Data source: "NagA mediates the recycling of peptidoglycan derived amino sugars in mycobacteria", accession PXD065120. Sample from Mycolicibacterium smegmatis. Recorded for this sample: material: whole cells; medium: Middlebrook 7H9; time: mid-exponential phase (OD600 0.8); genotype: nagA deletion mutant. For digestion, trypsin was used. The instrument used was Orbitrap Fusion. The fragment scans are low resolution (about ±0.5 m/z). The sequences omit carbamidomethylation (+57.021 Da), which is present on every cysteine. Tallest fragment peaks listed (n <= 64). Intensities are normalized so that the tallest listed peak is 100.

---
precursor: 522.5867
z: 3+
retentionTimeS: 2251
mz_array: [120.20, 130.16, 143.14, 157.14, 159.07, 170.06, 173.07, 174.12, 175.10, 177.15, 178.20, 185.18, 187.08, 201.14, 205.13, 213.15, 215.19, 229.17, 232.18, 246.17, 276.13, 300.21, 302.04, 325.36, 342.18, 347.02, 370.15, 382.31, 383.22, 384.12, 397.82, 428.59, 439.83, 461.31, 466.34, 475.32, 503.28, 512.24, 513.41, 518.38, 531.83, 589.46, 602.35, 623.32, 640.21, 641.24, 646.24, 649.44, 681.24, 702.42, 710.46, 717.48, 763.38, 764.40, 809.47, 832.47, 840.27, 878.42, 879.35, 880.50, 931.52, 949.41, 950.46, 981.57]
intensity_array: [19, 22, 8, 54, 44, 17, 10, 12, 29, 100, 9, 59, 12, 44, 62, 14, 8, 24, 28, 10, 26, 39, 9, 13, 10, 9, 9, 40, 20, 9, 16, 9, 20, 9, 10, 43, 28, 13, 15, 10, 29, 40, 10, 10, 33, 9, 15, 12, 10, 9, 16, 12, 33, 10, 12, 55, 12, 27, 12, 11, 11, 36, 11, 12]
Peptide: GFALDLADGGHEHAR
Confidence: almost certain
Modified residues: none
Precursor mass error: +0.0 ppm
Bond coverage: 12 of 14
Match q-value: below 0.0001
Protein match: Methyltransferase type 11 (MSMEI_4202, I7GD84)
Location: 88-102
Organism: Mycolicibacterium smegmatis
Peak assignments:
* 120.20 = immonium F
* 157.14 = y1-18
* 175.10 = y1
* 177.15 = a2
* 187.08 = b2-18
* 205.13 = b2
* 229.17 = y2-17
* 246.17 = y2
* 276.13 = b3
* 325.36 = y5^2
* 382.31 = y7^2
* 383.22 = y3
* 439.83 = y8^2
* 475.32 = y9^2
* 512.24 = y4
* 531.83 = y10^2
* 589.46 = y11^2
* 649.44 = y5
* 763.38 = y7
* 764.40 = y7 iso1
* 878.42 = y8
* 879.35 = y8 iso1
* 949.41 = y9
* 950.46 = y9 iso1